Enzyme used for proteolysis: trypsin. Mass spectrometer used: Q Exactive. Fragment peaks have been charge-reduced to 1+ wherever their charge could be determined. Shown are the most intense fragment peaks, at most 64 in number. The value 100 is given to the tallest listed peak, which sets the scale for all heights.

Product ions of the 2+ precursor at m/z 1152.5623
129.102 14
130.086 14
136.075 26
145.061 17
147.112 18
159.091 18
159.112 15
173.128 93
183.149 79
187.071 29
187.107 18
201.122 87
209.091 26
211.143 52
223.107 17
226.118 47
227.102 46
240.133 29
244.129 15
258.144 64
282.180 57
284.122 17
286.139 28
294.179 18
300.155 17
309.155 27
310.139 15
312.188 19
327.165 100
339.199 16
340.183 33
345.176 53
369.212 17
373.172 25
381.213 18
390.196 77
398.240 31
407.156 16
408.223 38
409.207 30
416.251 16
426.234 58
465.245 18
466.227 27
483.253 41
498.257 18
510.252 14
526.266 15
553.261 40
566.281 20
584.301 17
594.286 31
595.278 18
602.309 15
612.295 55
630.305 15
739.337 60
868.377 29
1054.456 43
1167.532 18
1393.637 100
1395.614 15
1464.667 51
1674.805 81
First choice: SLGSVGEPIAPEIWEWYNEK (99%)
PTMs: none
Monoisotopic mass: 2303.1110 Da
Matched intensity: 79%
Bond coverage: 13 of 19
Source protein: Acetyl-coenzyme A synthetase (DASC09_062050, A0AAV5QWG8)
Location: 394-413
Measured neutral mass: 2303.110 Da
Residues whose order the peaks leave open: S1-L2, V5-E7, P8-I9, P11-E12, N18-E19
Labelled peaks:
- y1-H2O, 129.102
- y1-NH3, 130.086
- imm(Y), 136.075
- int. GS, 145.061
- y1, 147.112
- imm(W), 159.091
- int. SV-CO, 159.112
- a2, 173.128
- int. PI-CO, 183.149
- int. GE, 187.071
- int. SV, 187.107
- b2, 201.122
- int. EP-H2O, 209.091
- int. PI, 211.143
- int. GSV-H2O, 226.118
- int. EP, 227.102
- b3-H2O, 240.133
- int. GSV, 244.129
- b3, 258.144
- int. PIA, 282.180
- int. GEP, 284.122
- int. VGE, 286.139
- b4-H2O, 327.165
- int. EPI, 340.183
- b4, 345.176
- y3-NH3, 373.172
- y3, 390.196
- int. YNE, 407.156
- b5-H2O, 426.234
- b6-H2O, 483.253
- int. PEIW, 526.266
- y4, 553.261
- a7, 602.309
- b7-H2O, 612.295
- b7, 630.305
- y5, 739.337
- y6, 868.377
- y7, 1054.456
- y8, 1167.532
- y10, 1393.637
- y11, 1464.667
- y13, 1674.805